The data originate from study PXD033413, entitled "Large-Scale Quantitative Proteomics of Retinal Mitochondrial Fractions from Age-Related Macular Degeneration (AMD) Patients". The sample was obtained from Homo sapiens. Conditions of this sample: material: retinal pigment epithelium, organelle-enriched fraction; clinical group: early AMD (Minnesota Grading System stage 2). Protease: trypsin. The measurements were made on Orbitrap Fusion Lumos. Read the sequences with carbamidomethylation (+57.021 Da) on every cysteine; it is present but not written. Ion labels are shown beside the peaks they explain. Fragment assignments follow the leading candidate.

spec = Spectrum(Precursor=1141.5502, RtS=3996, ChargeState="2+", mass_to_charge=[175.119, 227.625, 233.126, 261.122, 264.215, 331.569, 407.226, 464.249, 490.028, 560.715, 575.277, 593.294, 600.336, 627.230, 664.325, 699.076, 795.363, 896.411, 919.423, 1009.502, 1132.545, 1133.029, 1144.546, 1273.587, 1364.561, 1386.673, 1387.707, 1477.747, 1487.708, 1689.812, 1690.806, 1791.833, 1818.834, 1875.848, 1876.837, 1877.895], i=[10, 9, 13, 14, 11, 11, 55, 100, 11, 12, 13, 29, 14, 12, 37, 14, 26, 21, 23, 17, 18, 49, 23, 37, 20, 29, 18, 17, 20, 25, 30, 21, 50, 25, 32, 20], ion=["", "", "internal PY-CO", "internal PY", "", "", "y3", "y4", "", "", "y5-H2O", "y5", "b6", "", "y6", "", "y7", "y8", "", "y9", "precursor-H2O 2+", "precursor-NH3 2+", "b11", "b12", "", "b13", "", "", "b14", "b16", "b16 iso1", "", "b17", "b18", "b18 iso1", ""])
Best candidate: LSVSGRDENSVELTMAEGPYK, 90%
Precursor mass error: -1.7 ppm; Cleavages seen: 9 of 20; Species: Homo sapiens; Observed mass: 2281.086 Da; Order not shown by the fragments: L1-R6, D7-V11, P19-K21